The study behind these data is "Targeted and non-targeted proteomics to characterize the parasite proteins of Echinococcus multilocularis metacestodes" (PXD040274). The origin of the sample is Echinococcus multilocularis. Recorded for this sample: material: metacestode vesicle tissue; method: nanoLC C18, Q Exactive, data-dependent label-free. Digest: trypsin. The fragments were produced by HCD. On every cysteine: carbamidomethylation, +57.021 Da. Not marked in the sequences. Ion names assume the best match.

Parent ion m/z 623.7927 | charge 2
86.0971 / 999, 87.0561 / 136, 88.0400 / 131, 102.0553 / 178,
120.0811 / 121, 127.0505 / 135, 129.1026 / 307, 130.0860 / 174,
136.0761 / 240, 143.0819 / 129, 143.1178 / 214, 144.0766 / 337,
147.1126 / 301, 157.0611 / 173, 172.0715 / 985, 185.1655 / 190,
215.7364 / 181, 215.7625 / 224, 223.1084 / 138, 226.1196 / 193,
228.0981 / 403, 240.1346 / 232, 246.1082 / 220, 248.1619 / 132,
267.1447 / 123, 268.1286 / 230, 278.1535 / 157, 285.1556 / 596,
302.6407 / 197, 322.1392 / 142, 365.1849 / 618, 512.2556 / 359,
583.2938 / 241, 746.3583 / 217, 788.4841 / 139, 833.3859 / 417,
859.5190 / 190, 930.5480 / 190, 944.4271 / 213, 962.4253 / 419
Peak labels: 86.0971 (immonium L/I) | 87.0561 (a(1)) | 102.0553 (immonium E) | 120.0811 (immonium F) | 129.1026 (y(1)-H2O) | 130.0860 (y(1)-NH3) | 136.0761 (immonium Y) | 144.0766 (a(2)) | 147.1126 (y(1)) | 172.0715 (b(2)) | 267.1447 (b(3)-H2O) | 268.1286 (b(3)-NH3) | 278.1535 (y(2)) | 285.1556 (b(3)) | 322.1392 (int SYA) | 365.1849 (y(3)) | 512.2556 (y(4)) | 583.2938 (y(5)) | 746.3583 (y(6)) | 833.3859 (y(7)) | 962.4253 (y(8))
Sequence: NGLESYAFSMK
Reliability: 99%
Other contenders: nothing close
Calculated mass: 1245.5700 Da; Matched intensity: 67%; Bonds covered: 9 of 10; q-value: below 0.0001; Measured neutral mass: 1245.571 Da; Order not shown by the fragments: N1-G2